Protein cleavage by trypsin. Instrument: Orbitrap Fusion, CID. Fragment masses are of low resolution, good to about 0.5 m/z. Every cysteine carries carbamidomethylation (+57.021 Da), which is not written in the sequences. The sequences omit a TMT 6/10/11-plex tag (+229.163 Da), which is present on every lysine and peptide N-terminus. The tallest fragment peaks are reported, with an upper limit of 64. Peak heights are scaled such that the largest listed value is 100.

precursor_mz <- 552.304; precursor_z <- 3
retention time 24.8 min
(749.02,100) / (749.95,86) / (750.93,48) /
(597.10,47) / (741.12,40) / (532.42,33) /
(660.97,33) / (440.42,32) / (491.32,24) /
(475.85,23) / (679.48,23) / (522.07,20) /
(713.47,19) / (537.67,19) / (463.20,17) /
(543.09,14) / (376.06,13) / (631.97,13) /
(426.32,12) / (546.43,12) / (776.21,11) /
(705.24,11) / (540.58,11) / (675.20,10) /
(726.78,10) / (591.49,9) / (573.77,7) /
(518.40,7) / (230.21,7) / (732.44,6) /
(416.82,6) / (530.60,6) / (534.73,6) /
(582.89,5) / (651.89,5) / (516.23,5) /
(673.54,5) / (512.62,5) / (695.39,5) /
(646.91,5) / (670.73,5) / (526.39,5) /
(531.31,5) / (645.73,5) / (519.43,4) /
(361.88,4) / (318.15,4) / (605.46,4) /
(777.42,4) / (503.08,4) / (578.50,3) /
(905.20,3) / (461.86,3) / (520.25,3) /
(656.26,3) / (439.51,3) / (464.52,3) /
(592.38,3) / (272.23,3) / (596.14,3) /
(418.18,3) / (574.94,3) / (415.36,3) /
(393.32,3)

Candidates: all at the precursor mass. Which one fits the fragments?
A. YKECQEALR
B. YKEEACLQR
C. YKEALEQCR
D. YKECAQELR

Result: C, YKEALEQCR. Count the b and y ions that match: 9 for A, 10 for B, 15 for C and 10 for D.

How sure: secure
Peak identities: b6++ (597.10), b8++ (741.12), b5++ (532.42), b7++ (660.97), b3++ (440.42), b4++ (475.85), y3 (463.20), b2++ (376.06), y8++ (631.97), precursor-H2O+++ (546.43), y6 (776.21), y5 (705.24), b1 (393.32)